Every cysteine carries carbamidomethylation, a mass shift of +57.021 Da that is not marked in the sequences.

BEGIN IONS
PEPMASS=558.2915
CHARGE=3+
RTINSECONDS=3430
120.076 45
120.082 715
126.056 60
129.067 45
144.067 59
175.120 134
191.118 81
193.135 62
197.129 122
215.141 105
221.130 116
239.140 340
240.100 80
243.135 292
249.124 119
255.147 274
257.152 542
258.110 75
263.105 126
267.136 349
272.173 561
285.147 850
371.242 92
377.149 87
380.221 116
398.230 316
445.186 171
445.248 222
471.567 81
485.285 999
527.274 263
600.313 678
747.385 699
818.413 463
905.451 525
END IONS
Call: [Acetyl]-ELLEQISAFDNVPR (leaning, 80%)
Neutral mass: 1671.853 Da
Fragment assignments:
| m/z | ion |
|---|---|
| 120.082 | F immonium |
| 144.067 | a1 |
| 175.120 | y1 |
| 197.129 | internal VP |
| 215.141 | internal LE-28 |
| 240.100 | internal EQ-18 |
| 243.135 | internal LE |
| 255.147 | y2-17 |
| 257.152 | a2 |
| 258.110 | internal EQ |
| 263.105 | internal FD |
| 267.136 | b2-18 |
| 272.173 | y2 |
| 285.147 | b2 |
| 371.242 | y3 |
| 377.149 | internal FDN |
| 380.221 | b3-18 |
| 398.230 | b3 |
| 485.285 | y4 |
| 527.274 | b4 |
| 600.313 | y5 |
| 747.385 | y6 |
| 818.413 | y7 |
| 905.451 | y8 |

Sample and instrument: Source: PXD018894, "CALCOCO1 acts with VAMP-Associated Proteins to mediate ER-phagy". The sample derives from Homo sapiens. The sample: strain: Flp-In T-REx HEK293; material: cell lysate; genotype: stable expression of EGFP-CALCOCO1; treatment: bait: EGFP-CALCOCO1; extract: GFP immunoprecipitate. For digestion, trypsin was used. Instrument: Q Exactive (fragmentation by HCD).